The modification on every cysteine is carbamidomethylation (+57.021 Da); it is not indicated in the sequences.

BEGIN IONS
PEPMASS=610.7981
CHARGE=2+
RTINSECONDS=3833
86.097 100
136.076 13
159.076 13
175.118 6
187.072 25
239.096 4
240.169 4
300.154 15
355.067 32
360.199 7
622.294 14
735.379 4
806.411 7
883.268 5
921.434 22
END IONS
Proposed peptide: DAIDALFDANR (99%)
Elemental formula: C52H81N15O19
Calculated monoisotopic mass: 1219.5833 Da
Bond coverage: 7 of 10
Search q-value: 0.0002
Protein: Fatty acid oxidation complex subunit alpha (fadB, Q8X8I2)
Order not fixed by the main ion series: D1-A2, F7-D8, A9-N10
Fragment ions:
- imm(L/I), 86.10
- a2, 159.08
- y1, 175.12
- b2, 187.07
- b3, 300.15
- y3, 360.20
- y5, 622.29
- y6, 735.38
- y7, 806.41
- y8, 921.43

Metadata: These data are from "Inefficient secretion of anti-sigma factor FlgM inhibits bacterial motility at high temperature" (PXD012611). Sample from Escherichia coli. The sample: run type: fraction series; material: cells; pool: peptides of all growth temperatures (37°C and 42°C); extract: high pH reversed-phase peptide fraction. The peptides result from digestion with trypsin. What were the spectra measured on? Q Exactive.